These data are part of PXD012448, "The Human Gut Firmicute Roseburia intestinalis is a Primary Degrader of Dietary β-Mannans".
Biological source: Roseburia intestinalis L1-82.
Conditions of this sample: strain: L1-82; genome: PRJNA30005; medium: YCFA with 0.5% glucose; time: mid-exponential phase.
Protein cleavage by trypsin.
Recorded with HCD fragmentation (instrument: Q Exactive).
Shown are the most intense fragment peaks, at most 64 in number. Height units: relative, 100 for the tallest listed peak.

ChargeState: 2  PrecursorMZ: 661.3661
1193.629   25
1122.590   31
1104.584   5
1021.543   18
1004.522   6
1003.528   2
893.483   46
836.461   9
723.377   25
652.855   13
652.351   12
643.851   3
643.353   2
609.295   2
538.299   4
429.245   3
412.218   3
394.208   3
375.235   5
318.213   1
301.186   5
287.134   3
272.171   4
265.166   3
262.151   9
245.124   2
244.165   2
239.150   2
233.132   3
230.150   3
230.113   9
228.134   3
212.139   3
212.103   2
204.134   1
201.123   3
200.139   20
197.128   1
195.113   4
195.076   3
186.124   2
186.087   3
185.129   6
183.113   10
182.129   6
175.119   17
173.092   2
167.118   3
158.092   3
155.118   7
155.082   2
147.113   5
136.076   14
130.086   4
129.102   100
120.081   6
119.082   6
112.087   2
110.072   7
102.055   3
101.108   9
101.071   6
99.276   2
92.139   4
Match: KATQGLANYISR (99%)
Modified residues: none
Formula: C57H96N18O18
Mass error: +2.0 ppm
Explained intensity: 62%
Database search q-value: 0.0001
Taxon: Roseburia intestinalis
Measured neutral mass: 1320.718 Da
Order taken from the database: A7-N8
Peak identities: 175.119 y1 | 262.151 y2 | 375.235 y3 | 538.299 y4 | 723.377 y6 | 836.461 y7 | 893.483 y8 | 1021.543 y9 | 1122.590 y10 | 1193.629 y11 | 200.139 b2 | 301.186 b3 | 429.245 b4 | 158.092 y1-NH3 | 245.124 y2-NH3 | 1003.528 y9-H2O | 1004.522 y9-NH3 | 1104.584 y10-H2O | 182.129 b2-H2O | 183.113 b2-NH3 | 412.218 b4-NH3 | 101.108 a1 | 652.855 p-NH3++ | 155.082 internal AT-H2O | 173.092 internal AT | 185.129 internal LA | 186.087 internal QG | 201.123 internal IS | 212.103 internal TQ-H2O | 230.113 internal TQ | 287.134 internal TQG | 101.071 immonium Q | 112.087 immonium R-NH3 | 136.076 immonium Y